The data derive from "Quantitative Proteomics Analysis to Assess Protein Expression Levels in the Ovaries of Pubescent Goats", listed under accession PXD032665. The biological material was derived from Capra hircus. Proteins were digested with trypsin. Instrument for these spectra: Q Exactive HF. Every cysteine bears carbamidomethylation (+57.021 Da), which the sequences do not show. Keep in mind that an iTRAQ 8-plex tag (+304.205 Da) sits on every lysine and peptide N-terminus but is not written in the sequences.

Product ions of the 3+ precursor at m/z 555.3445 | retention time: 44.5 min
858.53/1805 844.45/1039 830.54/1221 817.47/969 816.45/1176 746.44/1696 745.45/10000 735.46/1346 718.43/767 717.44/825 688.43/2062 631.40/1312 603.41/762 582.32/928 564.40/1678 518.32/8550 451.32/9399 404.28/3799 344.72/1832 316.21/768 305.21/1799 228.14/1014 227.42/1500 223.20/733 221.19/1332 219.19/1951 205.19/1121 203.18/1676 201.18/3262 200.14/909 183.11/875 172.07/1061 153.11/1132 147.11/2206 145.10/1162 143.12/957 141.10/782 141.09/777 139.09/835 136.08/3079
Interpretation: VNIGGLAGNLK, very strong, 99%
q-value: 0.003
Observed mass: 1663.012 Da
Specificity: one end was not made by the enzyme
Fragment matches: 451.32 = y1, 564.40 = y2, 735.46 = y4, 404.28 = b1, 518.32 = b2, 631.40 = b3, 688.43 = b4, 745.45 = b5, 858.53 = b6, 718.43 = y4-NH3, 603.41 = a3, 830.54 = a6, 172.07 = int. GN, 200.14 = int. NI-CO, 228.14 = int. NI, 305.21 = intact tag